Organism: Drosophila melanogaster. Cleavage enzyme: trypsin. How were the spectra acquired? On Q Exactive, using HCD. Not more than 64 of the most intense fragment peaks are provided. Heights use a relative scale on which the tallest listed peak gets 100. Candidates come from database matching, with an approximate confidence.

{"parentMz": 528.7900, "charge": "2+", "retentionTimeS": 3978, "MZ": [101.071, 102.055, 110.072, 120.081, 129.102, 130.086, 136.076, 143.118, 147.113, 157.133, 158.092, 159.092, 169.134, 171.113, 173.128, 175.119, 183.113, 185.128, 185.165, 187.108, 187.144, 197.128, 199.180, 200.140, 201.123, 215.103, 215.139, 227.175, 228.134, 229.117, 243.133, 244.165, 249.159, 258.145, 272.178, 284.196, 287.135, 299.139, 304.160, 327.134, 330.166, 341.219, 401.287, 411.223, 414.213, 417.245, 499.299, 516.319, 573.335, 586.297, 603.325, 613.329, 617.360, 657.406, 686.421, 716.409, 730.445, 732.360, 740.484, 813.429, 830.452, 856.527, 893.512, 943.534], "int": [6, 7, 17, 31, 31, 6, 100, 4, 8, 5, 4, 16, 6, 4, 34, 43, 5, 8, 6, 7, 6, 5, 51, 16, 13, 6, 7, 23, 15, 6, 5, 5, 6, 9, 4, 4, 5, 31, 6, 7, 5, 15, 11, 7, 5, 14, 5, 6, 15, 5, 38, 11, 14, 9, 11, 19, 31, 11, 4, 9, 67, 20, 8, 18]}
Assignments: 175.119: y1 | 401.287: y3 | 516.319: y4 | 617.360: y5 | 730.445: y6 | 893.512: y7 | 327.134: b2 | 158.092: y1-17 | 299.139: a2 | 330.166: LTD internal | 136.076: imm(Y)
Possible sequences: {"YYLTDLIR": 0.99}
Precursor error: +0.3 ppm; Share of listed intensity explained: 28%; Bonds covered: 6 of 7; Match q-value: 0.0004; From protein: Nucleolar complex protein 2 (Noc2, Q9VIF0); Protein's organism: Drosophila melanogaster